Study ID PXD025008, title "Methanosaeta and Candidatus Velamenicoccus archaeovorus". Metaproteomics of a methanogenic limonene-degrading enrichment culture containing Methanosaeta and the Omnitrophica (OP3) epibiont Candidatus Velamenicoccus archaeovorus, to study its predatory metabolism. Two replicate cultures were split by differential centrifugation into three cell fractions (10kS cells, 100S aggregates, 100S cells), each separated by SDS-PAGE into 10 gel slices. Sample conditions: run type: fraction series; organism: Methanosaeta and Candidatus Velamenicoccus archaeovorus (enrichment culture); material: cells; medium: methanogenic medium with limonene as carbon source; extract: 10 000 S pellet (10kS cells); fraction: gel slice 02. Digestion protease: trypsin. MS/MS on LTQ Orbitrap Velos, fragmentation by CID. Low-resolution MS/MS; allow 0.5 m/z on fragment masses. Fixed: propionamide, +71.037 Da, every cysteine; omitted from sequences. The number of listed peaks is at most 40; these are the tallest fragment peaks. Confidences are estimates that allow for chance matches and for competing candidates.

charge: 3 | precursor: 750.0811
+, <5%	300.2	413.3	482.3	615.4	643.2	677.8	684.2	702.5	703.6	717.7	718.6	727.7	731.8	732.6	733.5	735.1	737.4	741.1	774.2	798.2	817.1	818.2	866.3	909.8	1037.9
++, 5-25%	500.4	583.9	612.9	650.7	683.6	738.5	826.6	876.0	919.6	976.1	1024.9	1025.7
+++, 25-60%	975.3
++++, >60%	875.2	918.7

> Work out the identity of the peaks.
615.4 y5, 702.5 y6, 798.2 y15^2, 826.6 y16^2, 875.2 y17^2, 583.9 y17^3, 918.7 y18^2, 612.9 y18^3, 975.3 y19^2, 1024.9 y20^2, 683.6 y20^3, 300.2 b3, 413.3 b4, 500.4 b5, 717.7 b15^2, 774.2 b16^2, 482.3 b5-H2O, 733.5 b8-H2O, 703.6 y6 M+1

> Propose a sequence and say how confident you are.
{"SIVISPGPGRPEDAGISIDVIR": 0.99}